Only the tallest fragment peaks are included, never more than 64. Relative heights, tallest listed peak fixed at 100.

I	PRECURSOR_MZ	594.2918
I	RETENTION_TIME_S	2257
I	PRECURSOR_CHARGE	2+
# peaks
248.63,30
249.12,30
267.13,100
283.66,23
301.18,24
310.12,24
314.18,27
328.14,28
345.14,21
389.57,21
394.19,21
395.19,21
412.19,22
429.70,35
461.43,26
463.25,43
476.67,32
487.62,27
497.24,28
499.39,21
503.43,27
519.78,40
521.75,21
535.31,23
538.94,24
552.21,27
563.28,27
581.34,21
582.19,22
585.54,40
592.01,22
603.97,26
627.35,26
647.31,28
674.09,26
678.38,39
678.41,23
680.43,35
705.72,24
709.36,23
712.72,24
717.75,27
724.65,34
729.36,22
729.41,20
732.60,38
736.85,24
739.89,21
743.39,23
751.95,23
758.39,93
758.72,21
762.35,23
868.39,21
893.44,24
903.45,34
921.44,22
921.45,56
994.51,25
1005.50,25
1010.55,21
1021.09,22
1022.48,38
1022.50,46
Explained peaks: 267.13 is y2, 627.35 is b5, 314.18 is b5++, 758.39 is b6, 921.45 is b7, 1022.50 is b8, 249.12 is y2-H2O, 412.19 is y3-H2O, 463.25 is y7-H2O++, 497.24 is b4-NH3, 248.63 is b4-H2O++, 903.45 is b7-H2O
Best hit: EDIRLMYTF
How sure: strong, 90%
Could also be: none
Calculated mass: 1186.5692 Da; Matched intensity: 29%; Bonds covered: 4 of 8; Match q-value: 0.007; Observed mass: 1186.569 Da; Residues whose order the peaks leave open: E1-L5

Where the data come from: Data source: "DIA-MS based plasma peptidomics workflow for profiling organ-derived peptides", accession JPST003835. Species of origin: Mus musculus. Sample details: material: plasma; extract: endogenous peptide extract. The peptides under study were measured in the absence of a protease digestion step. Instrument used: timsTOF HT.